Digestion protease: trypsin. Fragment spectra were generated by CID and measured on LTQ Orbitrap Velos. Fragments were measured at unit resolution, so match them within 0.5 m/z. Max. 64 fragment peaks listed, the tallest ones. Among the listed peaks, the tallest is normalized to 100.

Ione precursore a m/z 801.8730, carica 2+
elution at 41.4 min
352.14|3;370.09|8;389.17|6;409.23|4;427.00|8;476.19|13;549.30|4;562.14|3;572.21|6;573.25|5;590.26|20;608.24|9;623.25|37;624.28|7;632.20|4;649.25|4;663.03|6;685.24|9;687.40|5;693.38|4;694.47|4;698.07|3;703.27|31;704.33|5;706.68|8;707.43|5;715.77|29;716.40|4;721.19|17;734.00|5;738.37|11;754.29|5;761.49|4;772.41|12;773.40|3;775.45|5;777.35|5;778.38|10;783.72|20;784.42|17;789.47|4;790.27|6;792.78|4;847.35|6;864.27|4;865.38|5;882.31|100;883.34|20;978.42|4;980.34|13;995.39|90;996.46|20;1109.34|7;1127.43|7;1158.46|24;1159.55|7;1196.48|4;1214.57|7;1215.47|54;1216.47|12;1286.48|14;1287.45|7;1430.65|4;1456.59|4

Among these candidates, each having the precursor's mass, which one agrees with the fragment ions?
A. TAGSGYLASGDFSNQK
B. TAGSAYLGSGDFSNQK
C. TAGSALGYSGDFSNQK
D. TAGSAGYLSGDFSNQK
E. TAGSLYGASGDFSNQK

It is D, TAGSAGYLSGDFSNQK. Number of matched b and y ions: 15 for A, 17 for B, 17 for C, 19 for D and 15 for E.

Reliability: firm, 99%
Peak identities: b5-H2O 370.09 | y3 389.17 | y4 476.19 | b7-H2O 590.26 | b7 or y11++ 608.24 | y5 623.25 | y5 isotope 624.28 | y13++ 687.40 | a8 693.38 | b8-H2O 703.27 | b8-H2O isotope 704.33 | y14-H2O++ 706.68 | y14++ 715.77 | b8 or y6-NH3 721.19 | y6 738.37 | y7-H2O 777.35 | b9-H2O 790.27 | precursor-H2O++ 792.78 | b10-H2O 847.35 | y8-H2O 864.27 | b10 865.38 | y8 882.31 | y8 isotope 883.34 | y9-NH3 978.42 | b11 980.34 | y9 995.39 | y9 isotope 996.46 | b12-H2O 1109.34 | b12 1127.43 | y10 1158.46 | y10 isotope 1159.55 | b13-H2O 1196.48 | b13 1214.57 | y11 1215.47 | y11 isotope 1216.47 | y12 1286.48 | y12 isotope 1287.45 | y14 1430.65 | b15 1456.59